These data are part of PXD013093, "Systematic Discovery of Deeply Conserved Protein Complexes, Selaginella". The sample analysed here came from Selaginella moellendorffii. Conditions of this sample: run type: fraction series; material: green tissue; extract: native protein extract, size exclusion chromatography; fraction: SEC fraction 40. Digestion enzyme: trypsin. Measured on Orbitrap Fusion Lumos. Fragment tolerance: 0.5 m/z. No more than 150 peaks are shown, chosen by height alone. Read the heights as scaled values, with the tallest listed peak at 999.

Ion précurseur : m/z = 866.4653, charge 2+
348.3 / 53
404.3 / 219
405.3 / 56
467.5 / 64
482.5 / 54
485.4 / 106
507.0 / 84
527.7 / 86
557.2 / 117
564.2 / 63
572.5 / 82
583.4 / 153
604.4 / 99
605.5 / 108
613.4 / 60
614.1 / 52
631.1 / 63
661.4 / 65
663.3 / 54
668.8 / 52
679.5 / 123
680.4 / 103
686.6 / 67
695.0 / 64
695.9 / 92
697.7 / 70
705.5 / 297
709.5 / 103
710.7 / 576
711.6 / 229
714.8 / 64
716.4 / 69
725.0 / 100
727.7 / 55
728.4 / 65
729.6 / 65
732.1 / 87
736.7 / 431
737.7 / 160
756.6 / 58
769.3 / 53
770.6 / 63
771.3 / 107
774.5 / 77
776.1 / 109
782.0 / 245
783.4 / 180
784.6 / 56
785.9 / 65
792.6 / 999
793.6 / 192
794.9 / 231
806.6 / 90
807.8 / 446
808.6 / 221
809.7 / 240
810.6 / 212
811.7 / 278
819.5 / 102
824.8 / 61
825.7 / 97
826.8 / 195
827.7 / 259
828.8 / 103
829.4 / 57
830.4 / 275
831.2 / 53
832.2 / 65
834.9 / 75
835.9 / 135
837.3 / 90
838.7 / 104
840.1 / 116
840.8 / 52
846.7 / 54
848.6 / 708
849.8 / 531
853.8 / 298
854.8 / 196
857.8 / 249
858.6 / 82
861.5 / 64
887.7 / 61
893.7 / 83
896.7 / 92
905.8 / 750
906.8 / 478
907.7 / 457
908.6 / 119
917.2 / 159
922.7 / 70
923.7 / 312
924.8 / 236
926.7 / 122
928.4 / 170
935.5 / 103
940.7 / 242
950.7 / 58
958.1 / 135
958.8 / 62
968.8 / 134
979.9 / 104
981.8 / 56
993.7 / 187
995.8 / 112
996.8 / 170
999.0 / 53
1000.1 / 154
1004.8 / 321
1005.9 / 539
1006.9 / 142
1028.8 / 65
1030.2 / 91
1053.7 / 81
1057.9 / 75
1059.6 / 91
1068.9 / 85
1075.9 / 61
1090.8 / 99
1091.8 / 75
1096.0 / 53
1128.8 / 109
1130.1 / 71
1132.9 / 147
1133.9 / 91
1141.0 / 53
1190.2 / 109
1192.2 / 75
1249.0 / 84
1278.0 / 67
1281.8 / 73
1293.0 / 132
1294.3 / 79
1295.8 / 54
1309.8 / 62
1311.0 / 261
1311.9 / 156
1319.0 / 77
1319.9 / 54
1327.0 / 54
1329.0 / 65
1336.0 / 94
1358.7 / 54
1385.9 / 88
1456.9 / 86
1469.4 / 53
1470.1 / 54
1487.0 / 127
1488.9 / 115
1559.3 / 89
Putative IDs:
  GLLNSDQVLSTTVGTAR (prob. 0.99)
Modifications: none; Calculated mass: 1730.9163 Da; Precursor mass error: -0.1 ppm; Intensity explained: 27%; Order not shown by the fragments: G1-S5, T12-V13, A16-R17
Peak labels:
404.3,y4
705.5,y7 +TTV
792.6,y8 +S
905.8,y9 +L
1004.8,y10 +V
1132.9,y11 +Q
485.4,b5
728.4,b7 +DQ
827.7,b8 +V
940.7,b9 +L
1128.8,b11 +ST
1329.0,b13 +TV
1385.9,b14 +G
1487.0,b15 +T
774.5,y8-H2O
887.7,y9-H2O
467.5,b5-H2O
583.4,b6-NH3
809.7,b8-H2O
922.7,b9-H2O
572.5,a6
857.8,precursor-H2O^2
405.3,y4 13C
793.6,y8 13C
828.8,b8 13C
906.8,y9 13C
1133.9,y11 13C